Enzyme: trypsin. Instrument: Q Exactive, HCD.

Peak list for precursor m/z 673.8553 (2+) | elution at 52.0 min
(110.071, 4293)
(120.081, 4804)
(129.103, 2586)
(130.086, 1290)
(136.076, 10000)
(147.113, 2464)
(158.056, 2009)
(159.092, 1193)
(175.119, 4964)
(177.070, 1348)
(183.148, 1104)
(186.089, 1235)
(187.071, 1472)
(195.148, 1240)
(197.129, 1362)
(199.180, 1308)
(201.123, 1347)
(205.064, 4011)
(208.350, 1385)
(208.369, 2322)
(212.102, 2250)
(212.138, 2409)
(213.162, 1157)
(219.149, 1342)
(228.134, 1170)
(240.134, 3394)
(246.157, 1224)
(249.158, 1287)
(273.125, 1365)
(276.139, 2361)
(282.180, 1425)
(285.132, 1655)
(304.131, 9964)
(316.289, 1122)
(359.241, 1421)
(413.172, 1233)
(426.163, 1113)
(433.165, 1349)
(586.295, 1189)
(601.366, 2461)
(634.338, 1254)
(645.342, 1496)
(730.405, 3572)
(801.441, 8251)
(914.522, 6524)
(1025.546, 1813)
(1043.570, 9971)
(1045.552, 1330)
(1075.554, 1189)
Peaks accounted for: y1 (175.12), a2 (177.07), b2 (205.06), b3-64 (240.13), y2 (246.16), a3 (276.14), b3 (304.13), y3 (359.24), y5 (601.37), y6 (730.41), y7 (801.44), y8 (914.52), y9-18 (1025.55), y9 (1043.57)
Best match: M[Oxidation]GVELAEELLAR
Probability: 99%
Chemical formula: C57H99N15O20S; Calculated monoisotopic mass: 1345.6912 Da; Matched intensity: 48%; Residues whose order the peaks leave open: M1-G2, E8-L9